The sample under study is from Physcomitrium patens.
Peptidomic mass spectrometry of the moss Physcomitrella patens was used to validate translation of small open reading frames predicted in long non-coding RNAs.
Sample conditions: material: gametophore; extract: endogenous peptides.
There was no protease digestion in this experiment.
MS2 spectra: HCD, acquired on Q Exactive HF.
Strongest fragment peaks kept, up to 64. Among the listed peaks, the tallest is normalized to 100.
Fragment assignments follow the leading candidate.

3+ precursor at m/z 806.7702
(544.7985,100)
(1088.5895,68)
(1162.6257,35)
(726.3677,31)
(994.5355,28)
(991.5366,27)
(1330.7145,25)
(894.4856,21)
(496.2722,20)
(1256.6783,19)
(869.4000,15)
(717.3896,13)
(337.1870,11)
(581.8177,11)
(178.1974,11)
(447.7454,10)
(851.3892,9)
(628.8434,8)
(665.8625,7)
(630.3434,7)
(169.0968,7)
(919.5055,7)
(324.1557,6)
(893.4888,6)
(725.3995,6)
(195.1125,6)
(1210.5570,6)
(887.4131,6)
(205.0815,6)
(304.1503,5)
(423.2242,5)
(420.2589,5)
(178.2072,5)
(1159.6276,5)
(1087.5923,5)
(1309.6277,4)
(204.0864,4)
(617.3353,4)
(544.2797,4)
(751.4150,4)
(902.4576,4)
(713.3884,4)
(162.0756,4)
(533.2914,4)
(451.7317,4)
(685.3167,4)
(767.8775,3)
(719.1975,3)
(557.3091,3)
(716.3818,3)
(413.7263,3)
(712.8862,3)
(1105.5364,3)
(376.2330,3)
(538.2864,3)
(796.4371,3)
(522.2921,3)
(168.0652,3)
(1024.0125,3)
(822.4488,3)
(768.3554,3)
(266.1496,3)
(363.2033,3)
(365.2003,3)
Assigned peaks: 544.7985 is y10++; 1088.5895 is y10; 1162.6257 is b12; 994.5355 is b10; 991.5366 is y9; 1330.7145 is b14; 894.4856 is y8; 496.2722 is y9++; 1256.6783 is y12; 337.1870 is internal PAPA; 581.8177 is b12++; 447.7454 is y8++; 628.8434 is y12++; 665.8625 is b14++; 630.3434 is b13++; 169.0968 is internal PA; 324.1557 is b3-NH3; 195.1125 is internal PP; 1159.6276 is y11; 544.2797 is y5; 713.3884 is y14++ isotope; 557.3091 is internal PPPPPA; 413.7263 is b8++; 712.8862 is y14++; 266.1496 is internal PPA; 363.2033 is internal PPPA; 365.2003 is b7++
Proposed peptides:
1. KDPPPPPPPAPAPAPPPPRPPPSF (fairly confident, 90%)
Mods: none | Molecular formula: C117H172N28O28 | Intensity explained: 68% | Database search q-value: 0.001 | Neutral mass: 2417.289 Da | Order not shown by the fragments: K1-P7, P9-A10, P11-A12, P17-R19, P20-F24